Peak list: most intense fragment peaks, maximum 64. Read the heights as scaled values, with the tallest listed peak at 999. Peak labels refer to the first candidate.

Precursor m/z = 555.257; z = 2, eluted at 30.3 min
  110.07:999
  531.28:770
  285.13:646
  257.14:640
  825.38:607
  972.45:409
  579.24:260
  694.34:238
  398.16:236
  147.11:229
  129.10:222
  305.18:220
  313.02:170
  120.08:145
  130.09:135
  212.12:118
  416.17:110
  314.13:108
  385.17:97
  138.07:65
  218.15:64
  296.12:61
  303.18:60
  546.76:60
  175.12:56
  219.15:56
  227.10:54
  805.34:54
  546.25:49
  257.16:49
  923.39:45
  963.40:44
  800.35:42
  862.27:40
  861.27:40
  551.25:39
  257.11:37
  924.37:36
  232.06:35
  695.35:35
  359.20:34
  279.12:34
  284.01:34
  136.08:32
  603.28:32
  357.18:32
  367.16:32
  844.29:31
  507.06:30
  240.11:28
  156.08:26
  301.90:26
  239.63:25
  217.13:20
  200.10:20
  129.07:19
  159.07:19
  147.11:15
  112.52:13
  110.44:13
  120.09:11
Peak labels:
147.11  y(1)
218.15  y(2)
305.18  y(3)
531.28  y(5)
694.34  y(6)
825.38  y(7)
972.45  y(8)
285.13  b(2)
416.17  b(3)
579.24  b(4)
805.34  b(6)
963.40  b(8)
129.10  y(1)-18
130.09  y(1)-17
398.16  b(3)-18
257.14  a(2)
551.25  a(4)
546.25  parent-18^2+
159.07  internal-SA
227.10  internal-PE
279.12  internal-FM
296.12  internal-PES-18
314.13  internal-PES
385.17  internal-PESA
110.07  immonium H
120.08  immonium F
136.08  immonium Y
546.76  parent-18^2+ 13C
Top candidate: HFMYPESAK 99%
Calculated monoisotopic mass: 1108.5012 Da
Bonds covered: 7 of 8
Organism: Homo sapiens
Neutral mass: 1108.499 Da
Order not fixed by the main ion series: P5-E6

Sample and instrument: The sample was taken from Homo sapiens. Spectra were acquired by HCD fragmentation.